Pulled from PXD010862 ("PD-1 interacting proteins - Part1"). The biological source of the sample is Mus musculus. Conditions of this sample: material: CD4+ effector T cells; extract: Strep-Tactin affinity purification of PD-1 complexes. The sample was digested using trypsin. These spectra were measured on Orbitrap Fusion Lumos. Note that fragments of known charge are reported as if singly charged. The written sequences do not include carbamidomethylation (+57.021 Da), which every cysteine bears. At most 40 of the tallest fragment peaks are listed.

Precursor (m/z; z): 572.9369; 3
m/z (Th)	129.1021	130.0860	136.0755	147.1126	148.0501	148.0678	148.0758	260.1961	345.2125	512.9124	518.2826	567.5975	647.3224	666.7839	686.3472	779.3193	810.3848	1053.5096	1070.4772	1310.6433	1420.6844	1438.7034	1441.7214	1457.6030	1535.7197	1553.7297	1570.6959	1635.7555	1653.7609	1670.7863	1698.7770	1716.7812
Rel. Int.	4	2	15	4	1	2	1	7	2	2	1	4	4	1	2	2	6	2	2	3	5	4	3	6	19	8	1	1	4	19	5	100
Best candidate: YS[+27.9949]QKEDKYEEEIK
Confidence: leaning
Other possibilities: [+27.9949]-YSQKEDKYEEEIK (doubtful)
Positional isomers that this scan does not fully resolve.
Observed mass: 1715.789 Da
Assignments, assuming the first: 129.1021 (y1-H2O) | 130.0860 (y1-NH3) | 136.0755 (immonium Y) | 147.1126 (y1) | 260.1961 (y2) | 518.2826 (y4) | 647.3224 (y5) | 779.3193 (b6) | 810.3848 (y6) | 1053.5096 (y8) | 1070.4772 (b8) | 1310.6433 (y10) | 1420.6844 (y11-H2O) | 1438.7034 (y11) | 1457.6030 (b11) | 1535.7197 (y12-H2O) | 1553.7297 (y12) | 1570.6959 (b12)